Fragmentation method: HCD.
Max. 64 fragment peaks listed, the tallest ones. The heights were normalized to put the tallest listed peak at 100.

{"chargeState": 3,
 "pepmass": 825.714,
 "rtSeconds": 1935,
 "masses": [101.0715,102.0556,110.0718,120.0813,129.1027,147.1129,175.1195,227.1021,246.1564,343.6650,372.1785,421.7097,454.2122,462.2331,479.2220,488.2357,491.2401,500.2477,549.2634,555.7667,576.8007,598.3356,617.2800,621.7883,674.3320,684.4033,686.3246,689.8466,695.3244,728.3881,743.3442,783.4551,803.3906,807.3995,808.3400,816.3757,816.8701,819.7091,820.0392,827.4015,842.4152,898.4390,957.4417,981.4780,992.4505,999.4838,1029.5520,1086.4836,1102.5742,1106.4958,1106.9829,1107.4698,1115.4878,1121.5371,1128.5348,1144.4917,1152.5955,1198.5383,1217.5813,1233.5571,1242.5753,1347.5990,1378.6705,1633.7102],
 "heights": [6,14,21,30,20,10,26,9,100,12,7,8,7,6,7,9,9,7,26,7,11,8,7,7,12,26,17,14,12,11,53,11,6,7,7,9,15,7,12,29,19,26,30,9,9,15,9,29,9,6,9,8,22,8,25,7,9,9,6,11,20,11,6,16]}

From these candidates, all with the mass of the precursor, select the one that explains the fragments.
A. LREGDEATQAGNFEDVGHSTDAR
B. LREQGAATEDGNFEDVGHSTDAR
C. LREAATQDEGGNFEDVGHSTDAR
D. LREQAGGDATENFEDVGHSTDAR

D

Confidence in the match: 99%
Assigned peaks: imm Q (101.0715), imm E (102.0556), imm H (110.0718), imm F (120.0813), y1 (175.1195), y2 (246.1564), y6++ (343.6650), y7++ (372.1785), y8++ (421.7097), y4 (462.2331), y9++ (479.2220), b10-H2O++ (491.2401), b10++ (500.2477), y5 (549.2634), b11-H2O++ (555.7667), b5 (598.3356), y11++ (617.2800), b12++ (621.7883), y6 (686.3246), b13++ (695.3244), y7 (743.3442), p-H2O+++ (819.7091), p-NH3+++ (820.0392), b8 (827.4015), y8 (842.4152), b9 (898.4390), y9 (957.4417), b10-H2O (981.4780), b10 (999.4838), y10 (1086.4836), b21-NH3++ (1106.9829), b21++ (1115.4878), b11 (1128.5348), y11 (1233.5571), b12 (1242.5753), y12 (1347.5990), b15 (1633.7102)